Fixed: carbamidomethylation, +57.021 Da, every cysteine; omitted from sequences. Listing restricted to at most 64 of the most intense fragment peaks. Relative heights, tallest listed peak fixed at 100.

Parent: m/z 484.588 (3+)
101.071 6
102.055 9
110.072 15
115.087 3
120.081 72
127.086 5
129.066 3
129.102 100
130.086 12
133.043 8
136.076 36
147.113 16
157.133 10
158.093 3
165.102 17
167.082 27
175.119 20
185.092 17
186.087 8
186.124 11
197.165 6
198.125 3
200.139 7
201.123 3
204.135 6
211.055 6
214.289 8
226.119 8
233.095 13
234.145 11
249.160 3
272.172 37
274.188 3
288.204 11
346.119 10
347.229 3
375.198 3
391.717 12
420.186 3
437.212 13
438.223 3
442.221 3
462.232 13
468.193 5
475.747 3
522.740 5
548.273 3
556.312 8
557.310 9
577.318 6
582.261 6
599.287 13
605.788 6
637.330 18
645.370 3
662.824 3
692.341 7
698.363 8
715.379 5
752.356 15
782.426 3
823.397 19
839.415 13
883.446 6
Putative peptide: KIDSGKADGYELR
How sure: very strong, 99%
Next best: none in contention
Modified residues: none; Calculated mass: 1450.7416 Da; Explained intensity: 19%; Bond coverage: 7 of 12; Species: Dreissena polymorpha; Stretches of unproven order: K1-I2, S4-K6, G9-E11
Fragment ions:
101.071 6 n/a
102.055 9 E immonium
110.072 15 n/a
115.087 3 n/a
120.081 72 n/a
127.086 5 n/a
129.066 3 n/a
129.102 100 n/a
130.086 12 n/a
133.043 8 n/a
136.076 36 Y immonium
147.113 16 n/a
157.133 10 n/a
158.093 3 y1-NH3
165.102 17 n/a
167.082 27 n/a
175.119 20 y1
185.092 17 n/a
186.087 8 n/a
186.124 11 n/a
197.165 6 n/a
198.125 3 n/a
200.139 7 n/a
201.123 3 n/a
204.135 6 n/a
211.055 6 n/a
214.289 8 n/a
226.119 8 n/a
233.095 13 n/a
234.145 11 n/a
249.160 3 n/a
272.172 37 n/a
274.188 3 n/a
288.204 11 y2
346.119 10 n/a
347.229 3 n/a
375.198 3 n/a
391.717 12 n/a
420.186 3 n/a
437.212 13 n/a
438.223 3 n/a
442.221 3 n/a
462.232 13 n/a
468.193 5 n/a
475.747 3 n/a
522.740 5 n/a
548.273 3 y10(2+)
556.312 8 n/a
557.310 9 n/a
577.318 6 n/a
582.261 6 n/a
599.287 13 n/a
605.788 6 y11(2+)
637.330 18 y5
645.370 3 n/a
662.824 3 n/a
692.341 7 n/a
698.363 8 n/a
715.379 5 n/a
752.356 15 y6
782.426 3 n/a
823.397 19 y7
839.415 13 n/a
883.446 6 n/a

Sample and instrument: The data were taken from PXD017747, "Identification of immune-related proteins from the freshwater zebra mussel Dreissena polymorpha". Source species: Dreissena polymorpha. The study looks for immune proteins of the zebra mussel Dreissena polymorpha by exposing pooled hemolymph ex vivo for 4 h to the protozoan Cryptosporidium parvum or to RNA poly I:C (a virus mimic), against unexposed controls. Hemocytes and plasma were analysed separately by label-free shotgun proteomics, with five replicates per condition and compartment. Enzyme: trypsin. Which instrument? Q Exactive HF.